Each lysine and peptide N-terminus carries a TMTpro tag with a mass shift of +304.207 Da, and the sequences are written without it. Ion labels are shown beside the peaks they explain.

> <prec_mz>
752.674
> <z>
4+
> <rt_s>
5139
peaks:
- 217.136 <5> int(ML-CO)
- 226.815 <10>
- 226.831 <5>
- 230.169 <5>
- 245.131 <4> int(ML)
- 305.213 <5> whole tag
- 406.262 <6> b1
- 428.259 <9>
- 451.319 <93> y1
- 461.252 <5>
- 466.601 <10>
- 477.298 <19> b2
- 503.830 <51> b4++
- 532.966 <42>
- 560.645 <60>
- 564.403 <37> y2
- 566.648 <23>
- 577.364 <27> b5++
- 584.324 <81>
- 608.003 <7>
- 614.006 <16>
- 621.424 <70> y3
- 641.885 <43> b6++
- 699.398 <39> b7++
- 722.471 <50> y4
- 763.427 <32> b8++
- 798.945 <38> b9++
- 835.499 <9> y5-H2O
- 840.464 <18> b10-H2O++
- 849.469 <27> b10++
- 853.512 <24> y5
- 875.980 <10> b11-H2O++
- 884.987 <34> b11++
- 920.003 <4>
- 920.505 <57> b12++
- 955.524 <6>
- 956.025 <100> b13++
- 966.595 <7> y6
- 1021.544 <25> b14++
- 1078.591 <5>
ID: TAPKFEDQATAAAMLMTGIK [0.99]
Mods: only the fixed ones
Molecular formula: C115[13C]21H226N26[15N]6O38S2
Monoisotopic mass: 3006.6704 Da
Matched intensity: 74%
Bond coverage: 18 of 19
Protein match: ATP synthase subunit beta (atpD, Q6MGM7)
Residues: 118-137
Organism: Bdellovibrio bacteriovorus
Measured neutral mass: 3006.667 Da

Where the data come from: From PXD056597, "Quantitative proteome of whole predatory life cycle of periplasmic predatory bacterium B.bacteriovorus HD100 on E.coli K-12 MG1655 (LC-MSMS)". The sample under study is from Bdellovibrio bacteriovorus HD100. Experimental condition: strain: HD100 and K-12 MG1655; material: cell pellet; genotype: wild type; medium: Ca/HEPES buffer. The protease used was trypsin. MS/MS acquired on Orbitrap Fusion Lumos.